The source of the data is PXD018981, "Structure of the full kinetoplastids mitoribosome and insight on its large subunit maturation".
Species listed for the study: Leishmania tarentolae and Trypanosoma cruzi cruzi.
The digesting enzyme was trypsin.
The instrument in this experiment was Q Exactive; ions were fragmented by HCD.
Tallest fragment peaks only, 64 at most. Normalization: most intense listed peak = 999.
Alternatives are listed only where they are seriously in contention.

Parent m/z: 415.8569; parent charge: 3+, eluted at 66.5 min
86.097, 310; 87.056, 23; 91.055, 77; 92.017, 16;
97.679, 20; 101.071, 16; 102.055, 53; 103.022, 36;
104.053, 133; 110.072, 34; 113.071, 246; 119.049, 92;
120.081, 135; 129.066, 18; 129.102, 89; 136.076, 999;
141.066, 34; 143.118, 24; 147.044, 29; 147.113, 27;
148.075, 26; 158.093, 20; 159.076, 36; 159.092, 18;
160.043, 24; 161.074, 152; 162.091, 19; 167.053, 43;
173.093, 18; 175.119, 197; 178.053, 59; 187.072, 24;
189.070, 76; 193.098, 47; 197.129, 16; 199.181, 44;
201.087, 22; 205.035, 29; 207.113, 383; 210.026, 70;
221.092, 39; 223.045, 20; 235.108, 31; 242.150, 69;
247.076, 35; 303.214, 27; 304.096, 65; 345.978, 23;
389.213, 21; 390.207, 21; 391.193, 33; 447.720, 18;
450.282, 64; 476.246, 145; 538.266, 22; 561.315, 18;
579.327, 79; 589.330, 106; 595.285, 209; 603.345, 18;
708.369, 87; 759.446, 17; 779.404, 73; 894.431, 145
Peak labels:
m/z 175.119: y1 +R
m/z 303.214: y2 +K
m/z 450.282: y3 +F
m/z 579.327: y4 +E
m/z 708.369: y5 +E
m/z 779.404: y6 +A
m/z 390.207: y6^2
m/z 894.431: y7 +D
m/z 447.720: y7^2
m/z 221.092: b2 +YG
m/z 158.093: y1-17
m/z 561.315: y4-18
m/z 193.098: a2
m/z 159.076: DA-28 internal
m/z 161.074: GM-28 internal
m/z 173.093: AE-28 internal
m/z 187.072: DA internal
m/z 189.070: GM internal
m/z 201.087: AE internal
m/z 247.076: MD internal
m/z 304.096: GMD internal
m/z 102.055: E immonium
m/z 104.053: M immonium
m/z 120.081: F immonium
m/z 136.076: Y immonium
What it could be:
#1 YGMDAEEFKR, 0.99
Calculated monoisotopic mass: 1244.5496 Da | Intensity explained: 50% | Cleavages seen: 8 of 9 | Species: Leishmania tarentolae | Neutral mass: 1244.549 Da
Probable co-eluting peptide: AGLLSVDR (2+), giving b2 129.066, b3 242.150, y3 389.213, y4 476.246, y5 589.330